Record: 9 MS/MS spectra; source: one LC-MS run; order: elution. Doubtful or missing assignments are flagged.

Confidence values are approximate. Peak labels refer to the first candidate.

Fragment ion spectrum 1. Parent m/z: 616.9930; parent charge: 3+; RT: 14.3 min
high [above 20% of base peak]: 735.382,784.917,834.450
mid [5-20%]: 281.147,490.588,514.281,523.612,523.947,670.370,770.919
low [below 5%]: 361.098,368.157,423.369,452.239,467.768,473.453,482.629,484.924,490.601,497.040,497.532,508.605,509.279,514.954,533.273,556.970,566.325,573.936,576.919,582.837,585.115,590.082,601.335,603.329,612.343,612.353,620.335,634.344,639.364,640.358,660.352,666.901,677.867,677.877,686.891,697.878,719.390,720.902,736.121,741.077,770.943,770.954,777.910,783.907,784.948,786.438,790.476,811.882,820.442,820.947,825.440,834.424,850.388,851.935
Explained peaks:
m/z 281.147: y2
m/z 368.157: b3
m/z 467.768: b8-18^2+
m/z 612.343: b11^2+
m/z 677.867: b12^2+
m/z 735.382: b13^2+
m/z 784.917: b14^2+
m/z 825.440: b15-18^2+
m/z 834.450: b15^2+
Best match: TEHAKRKTVTAMDVVY (0.90)
Modifications: none
Chemical formula: C80H133N23O25S
Explained intensity: 59%
Neutral mass: 1847.957 Da

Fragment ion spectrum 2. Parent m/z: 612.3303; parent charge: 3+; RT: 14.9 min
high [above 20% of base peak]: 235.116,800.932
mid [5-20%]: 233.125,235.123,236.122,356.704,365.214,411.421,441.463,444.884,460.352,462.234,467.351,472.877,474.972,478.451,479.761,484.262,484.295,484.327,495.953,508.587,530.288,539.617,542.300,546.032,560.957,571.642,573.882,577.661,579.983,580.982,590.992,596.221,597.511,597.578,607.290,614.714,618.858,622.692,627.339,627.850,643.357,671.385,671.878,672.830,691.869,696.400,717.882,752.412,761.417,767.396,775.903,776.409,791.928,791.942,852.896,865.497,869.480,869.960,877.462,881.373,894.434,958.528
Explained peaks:
m/z 235.116: b2
m/z 479.761: y8^2+
m/z 530.288: y9^2+
m/z 542.300: internal-PYPAL
m/z 752.412: y13^2+
m/z 776.409: b7
m/z 791.928: y14-18^2+
m/z 800.932: y14^2+
m/z 877.462: b8
m/z 958.528: y8
Best match: PHPYPALTPEQKKELS (0.90)
Modifications: none
Chemical formula: C84H131N21O25
Explained intensity: 29%
Protein match: Fructose-bisphosphate aldolase A (Aldoa, P05064)
Position in protein: 2-17
Neutral mass: 1833.969 Da

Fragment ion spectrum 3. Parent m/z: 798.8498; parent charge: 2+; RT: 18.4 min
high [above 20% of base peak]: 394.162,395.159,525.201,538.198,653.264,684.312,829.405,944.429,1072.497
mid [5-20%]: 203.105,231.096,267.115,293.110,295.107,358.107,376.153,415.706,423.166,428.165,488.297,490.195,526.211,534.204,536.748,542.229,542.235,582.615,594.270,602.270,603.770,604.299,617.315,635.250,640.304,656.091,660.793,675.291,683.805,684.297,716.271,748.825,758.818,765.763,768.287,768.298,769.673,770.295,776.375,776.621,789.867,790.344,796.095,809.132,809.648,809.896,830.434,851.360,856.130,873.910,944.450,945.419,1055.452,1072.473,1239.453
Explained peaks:
m/z 203.105: a2
m/z 231.096: b2
m/z 376.153: b3-18
m/z 394.162: b3
m/z 525.201: b4
m/z 536.748: y9^2+
m/z 538.198: internal-YMQD
m/z 602.270: y10^2+
m/z 617.315: y5
m/z 635.250: b5-18
m/z 653.264: b5
m/z 675.291: y11-17^2+
m/z 683.805: y11^2+
m/z 768.287: b6
m/z 790.344: p-17^2+
m/z 829.405: y7
m/z 944.429: y8
m/z 1055.452: y9-17
m/z 1072.497: y9
Best match: TEYMQDPDEEALR (0.99)
Modifications: none
Chemical formula: C66H101N17O27S
Explained intensity: 51%
Protein match: LIM domain-binding protein 3 (Ldb3, Q9JKS4)
Position in protein: 281-293
Neutral mass: 1595.685 Da

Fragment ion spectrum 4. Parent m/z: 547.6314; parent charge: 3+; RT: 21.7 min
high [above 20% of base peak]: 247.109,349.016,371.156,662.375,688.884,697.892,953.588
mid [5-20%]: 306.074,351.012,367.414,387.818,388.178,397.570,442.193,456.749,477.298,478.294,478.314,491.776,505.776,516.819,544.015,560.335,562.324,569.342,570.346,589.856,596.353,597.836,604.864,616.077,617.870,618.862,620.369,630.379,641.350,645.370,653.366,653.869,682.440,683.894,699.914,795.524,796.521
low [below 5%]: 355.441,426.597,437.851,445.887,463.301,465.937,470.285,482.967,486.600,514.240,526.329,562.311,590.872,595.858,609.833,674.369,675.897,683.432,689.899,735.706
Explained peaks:
m/z 247.109: y2
m/z 371.156: internal-PSAD
m/z 442.193: internal-PSADA
m/z 470.285: b5
m/z 477.298: b10^2+
m/z 516.819: b11-18^2+
m/z 560.335: b12-18^2+
m/z 569.342: b6
m/z 595.858: b13-18^2+
m/z 596.353: b13-17^2+
m/z 604.864: b13^2+
m/z 653.366: b14-18^2+
m/z 653.869: b14-17^2+
m/z 662.375: b14^2+
m/z 682.440: b7
m/z 688.884: b15-18^2+
m/z 697.892: b15^2+
m/z 795.524: b8
m/z 953.588: b10
Best match: GGAKRVIISAPSADAPM (0.99)
Modifications: none
Chemical formula: C70H121N21O22S
Explained intensity: 60%
Neutral mass: 1639.872 Da

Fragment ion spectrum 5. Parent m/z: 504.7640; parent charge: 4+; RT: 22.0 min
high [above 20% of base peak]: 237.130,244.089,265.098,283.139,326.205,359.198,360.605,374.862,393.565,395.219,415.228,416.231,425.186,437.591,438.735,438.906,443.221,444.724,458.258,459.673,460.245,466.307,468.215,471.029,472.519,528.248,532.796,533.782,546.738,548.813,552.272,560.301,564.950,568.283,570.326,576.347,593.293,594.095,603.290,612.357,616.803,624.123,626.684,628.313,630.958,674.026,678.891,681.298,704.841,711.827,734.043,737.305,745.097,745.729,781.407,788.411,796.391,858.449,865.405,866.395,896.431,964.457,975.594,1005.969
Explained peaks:
m/z 438.735: y7^2+
m/z 568.283: y10^2+
m/z 616.803: y11^2+
m/z 858.449: y7-18
Best match: IPNETKTPGAMEHELVLH (0.35)
Neutral mass: 2015.027 Da

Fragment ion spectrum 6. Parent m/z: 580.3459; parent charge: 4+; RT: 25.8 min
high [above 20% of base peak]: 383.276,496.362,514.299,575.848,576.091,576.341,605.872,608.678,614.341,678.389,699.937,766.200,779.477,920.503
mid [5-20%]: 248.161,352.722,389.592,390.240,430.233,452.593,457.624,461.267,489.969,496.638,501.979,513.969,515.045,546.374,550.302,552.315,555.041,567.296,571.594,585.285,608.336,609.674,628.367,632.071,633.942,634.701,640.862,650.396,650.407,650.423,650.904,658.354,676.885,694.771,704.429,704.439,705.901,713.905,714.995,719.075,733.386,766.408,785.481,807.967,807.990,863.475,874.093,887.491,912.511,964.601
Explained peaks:
m/z 248.161: y2
m/z 352.722: y7^2+
m/z 383.276: b3
m/z 390.240: b7^2+
m/z 452.593: y13^3+
m/z 496.362: b4
m/z 513.969: y15^3+
m/z 575.848: p-18^4+
m/z 576.091: p-17^4+
m/z 576.341: p-17^4+ iso1
m/z 605.872: b11-18^2+
m/z 608.336: y18^3+
m/z 614.341: y12^2+
m/z 650.396: b12^2+
m/z 650.423: b6
m/z 650.904: b12^2+ iso1
m/z 678.389: y13^2+
m/z 699.937: b13^2+
m/z 704.429: y7
m/z 713.905: y14^2+
m/z 779.477: b7
m/z 807.967: b15^2+
m/z 863.475: y17^2+
m/z 920.503: y9
Best match: RLLLPGELAKHAVSEGTKAVTK (0.99)
Modifications: none
Chemical formula: C103H180N30O30
Explained intensity: 53%
Neutral mass: 2317.354 Da

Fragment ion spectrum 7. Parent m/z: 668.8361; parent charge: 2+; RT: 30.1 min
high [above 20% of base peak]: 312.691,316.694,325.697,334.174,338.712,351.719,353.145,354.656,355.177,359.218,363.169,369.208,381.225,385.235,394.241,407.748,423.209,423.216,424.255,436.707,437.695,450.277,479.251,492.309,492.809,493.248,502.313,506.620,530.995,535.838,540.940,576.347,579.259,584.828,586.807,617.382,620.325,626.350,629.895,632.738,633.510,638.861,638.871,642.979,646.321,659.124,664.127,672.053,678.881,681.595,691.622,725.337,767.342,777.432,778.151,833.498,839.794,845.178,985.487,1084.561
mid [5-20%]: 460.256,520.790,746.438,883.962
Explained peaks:
m/z 334.174: y3-18
m/z 354.656: b6-17^2+
m/z 363.169: b6^2+
m/z 436.707: b7^2+
m/z 493.248: b8^2+
m/z 725.337: b6
m/z 985.487: b8
m/z 1084.561: b9
Best match: RTHSDQFLVSF (0.90)
Modifications: none
Chemical formula: C60H89N17O18
Explained intensity: 19%
Protein match: ATP synthase F(1) complex subunit gamma, mitochondrial (Atp5f1c, Q91VR2)
Position in protein: 143-153
Neutral mass: 1335.658 Da

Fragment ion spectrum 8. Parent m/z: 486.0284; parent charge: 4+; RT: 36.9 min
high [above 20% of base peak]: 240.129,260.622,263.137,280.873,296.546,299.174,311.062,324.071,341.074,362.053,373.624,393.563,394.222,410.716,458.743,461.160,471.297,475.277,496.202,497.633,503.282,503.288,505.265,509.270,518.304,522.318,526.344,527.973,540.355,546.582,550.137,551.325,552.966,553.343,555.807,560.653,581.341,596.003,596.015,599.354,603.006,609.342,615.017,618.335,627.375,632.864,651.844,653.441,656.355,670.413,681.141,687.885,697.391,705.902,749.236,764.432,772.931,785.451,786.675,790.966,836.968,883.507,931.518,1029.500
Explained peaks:
m/z 263.137: y2
m/z 526.344: b5
m/z 651.844: y11^2+
m/z 656.355: y6
m/z 931.518: y8
Best match: VGLQKIEEIFKKAGHPF (0.90)
Modifications: none
Chemical formula: C92H145N23O23
Explained intensity: 12%
Protein match: Creatine kinase M-type (Ckm, P07310)
Position in protein: 255-271
Neutral mass: 1940.084 Da

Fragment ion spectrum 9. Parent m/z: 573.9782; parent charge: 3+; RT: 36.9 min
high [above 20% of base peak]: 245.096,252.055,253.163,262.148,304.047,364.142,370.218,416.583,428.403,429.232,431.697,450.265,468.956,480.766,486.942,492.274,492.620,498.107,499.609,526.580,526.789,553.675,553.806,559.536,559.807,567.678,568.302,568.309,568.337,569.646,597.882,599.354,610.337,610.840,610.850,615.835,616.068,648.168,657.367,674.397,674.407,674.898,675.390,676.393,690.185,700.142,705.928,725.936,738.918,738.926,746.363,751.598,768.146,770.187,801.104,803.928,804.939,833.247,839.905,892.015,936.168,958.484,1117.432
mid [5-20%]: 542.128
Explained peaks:
m/z 245.096: b2
m/z 262.148: y2
m/z 553.806: y9^2+
m/z 568.302: p-17^3+
m/z 610.337: y10^2+
m/z 610.840: y10^2+ iso1
m/z 615.835: b10^2+
m/z 674.397: y11^2+
m/z 803.928: y13^2+
Best match: [+42.0106]-AMQKIFAREILDSR (0.90)
Modifications: acetylation on the N-terminus
Chemical formula: C75H126N22O22S
Explained intensity: 14%
Protein match: Beta-enolase (Eno3, P21550)
Position in protein: 2-15
Neutral mass: 1718.913 Da

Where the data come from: The analysed material came from Mus musculus. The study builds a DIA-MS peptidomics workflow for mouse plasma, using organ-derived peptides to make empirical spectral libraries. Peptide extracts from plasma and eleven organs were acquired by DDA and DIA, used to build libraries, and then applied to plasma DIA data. Recorded for this sample: material: muscle; extract: endogenous peptide extract. Digestion: none; peptides measured without protease treatment. The mass spectrometer was timsTOF HT.